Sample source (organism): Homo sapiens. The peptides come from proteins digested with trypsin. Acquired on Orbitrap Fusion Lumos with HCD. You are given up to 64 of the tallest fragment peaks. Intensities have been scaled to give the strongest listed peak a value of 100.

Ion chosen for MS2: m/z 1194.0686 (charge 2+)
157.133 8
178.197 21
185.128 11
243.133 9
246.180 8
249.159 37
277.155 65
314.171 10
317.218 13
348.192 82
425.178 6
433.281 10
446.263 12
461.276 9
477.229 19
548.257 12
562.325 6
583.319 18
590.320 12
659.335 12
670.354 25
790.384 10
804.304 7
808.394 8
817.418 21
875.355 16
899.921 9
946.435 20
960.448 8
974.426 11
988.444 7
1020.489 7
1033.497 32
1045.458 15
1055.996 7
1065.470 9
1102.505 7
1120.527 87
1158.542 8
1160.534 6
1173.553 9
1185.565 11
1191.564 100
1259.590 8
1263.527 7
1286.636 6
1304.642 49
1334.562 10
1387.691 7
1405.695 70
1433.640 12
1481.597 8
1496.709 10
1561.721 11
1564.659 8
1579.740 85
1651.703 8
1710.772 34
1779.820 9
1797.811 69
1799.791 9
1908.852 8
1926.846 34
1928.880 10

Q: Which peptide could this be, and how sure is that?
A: YLALESMC[+71.0371]TLASSEFSHEAVK
Match confidence: 0.90
Other possibilities: -

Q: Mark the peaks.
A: {"157.13": "internal-LA-CO", "185.13": "internal-LA", "243.13": "internal-LE", "246.18": "y2", "249.16": "a2", "277.16": "b2", "314.17": "internal-ALE", "317.22": "y3", "348.19": "b3", "425.18": "internal-SHEA", "433.28": "a4", "446.26": "y4", "461.28": "b4", "562.33": "a5", "583.32": "y5", "590.32": "b5", "659.34": "b6-H2O", "670.35": "y6", "790.38": "y14++", "808.39": "b7", "817.42": "y7", "1020.49": "y18++", "1033.50": "y9", "1056.00": "y19++", "1065.47": "b9-H2O", "1102.51": "y10-H2O", "1120.53": "y10", "1173.55": "y11-H2O", "1185.57": "precursor-NH3++", "1191.56": "y11", "1286.64": "y12-H2O", "1304.64": "y12", "1387.69": "y13-H2O", "1405.70": "y13", "1561.72": "y14-H2O", "1579.74": "y14", "1710.77": "y15", "1779.82": "y16-H2O", "1797.81": "y16", "1908.85": "y17-H2O", "1926.85": "y17"}

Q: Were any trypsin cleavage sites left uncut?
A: Missed cleavages: none.

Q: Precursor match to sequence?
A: Compared with the calculated m/z (1194.0665), the error amounts to +1.7 ppm.

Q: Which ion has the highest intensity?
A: Assignment for m/z 1191.564: y11, i.e. the last 11 residues (ASSEFSHEAVK), charge 1+.